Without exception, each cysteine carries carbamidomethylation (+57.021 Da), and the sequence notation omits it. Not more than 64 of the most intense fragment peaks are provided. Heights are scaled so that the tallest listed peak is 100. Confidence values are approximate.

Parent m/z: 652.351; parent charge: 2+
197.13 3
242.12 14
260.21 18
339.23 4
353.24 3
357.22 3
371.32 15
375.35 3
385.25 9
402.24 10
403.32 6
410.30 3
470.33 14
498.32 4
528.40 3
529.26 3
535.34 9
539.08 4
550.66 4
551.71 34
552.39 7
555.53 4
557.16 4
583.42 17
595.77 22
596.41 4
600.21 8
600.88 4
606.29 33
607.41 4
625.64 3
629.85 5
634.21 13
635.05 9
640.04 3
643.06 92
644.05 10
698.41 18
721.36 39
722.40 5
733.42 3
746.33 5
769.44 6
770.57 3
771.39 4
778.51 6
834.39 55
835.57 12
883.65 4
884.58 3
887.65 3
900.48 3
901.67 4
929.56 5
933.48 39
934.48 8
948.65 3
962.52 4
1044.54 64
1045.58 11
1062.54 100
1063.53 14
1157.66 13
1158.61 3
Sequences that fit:
1. LKEVLDACDIK | very high, 99%
Calculated monoisotopic mass: 1302.6853 Da
Matched intensity: 77%
From protein: Malonyl CoA-acyl carrier protein transacylase (fabD, P71019)
Location: 212-222
Residues the ladder does not order: none
Peak identities: 242.12 -> b2; 260.21 -> y2; 353.24 -> b3-H2O; 357.22 -> y3-H2O; 371.32 -> b3; 375.35 -> y3; 385.25 -> b7^2; 470.33 -> b4; 535.34 -> y4; 583.42 -> b5; 595.77 -> y10^2; 606.29 -> y5; 607.41 -> y5 M+1; 643.06 -> precursor-H2O^2; 698.41 -> b6; 721.36 -> y6; 722.40 -> y6 M+1; 769.44 -> b7; 770.57 -> b7 M+1; 834.39 -> y7; 835.57 -> y7 M+1; 929.56 -> b8; 933.48 -> y8; 934.48 -> y8 M+1; 1044.54 -> b9; 1045.58 -> b9 M+1; 1062.54 -> y9; 1063.53 -> y9 M+1; 1157.66 -> b10; 1158.61 -> b10 M+1

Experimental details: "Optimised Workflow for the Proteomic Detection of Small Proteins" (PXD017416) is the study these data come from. Species of origin: Bacillus subtilis subsp. subtilis str. 168. Sample details: strain: 168 trp+; material: cells; extract: trypsin digest; method: LTQ Orbitrap Elite, CID. The protease used was trypsin. Precursor fragmentation: CID. Fragments were measured at unit resolution, so match them within 0.5 m/z.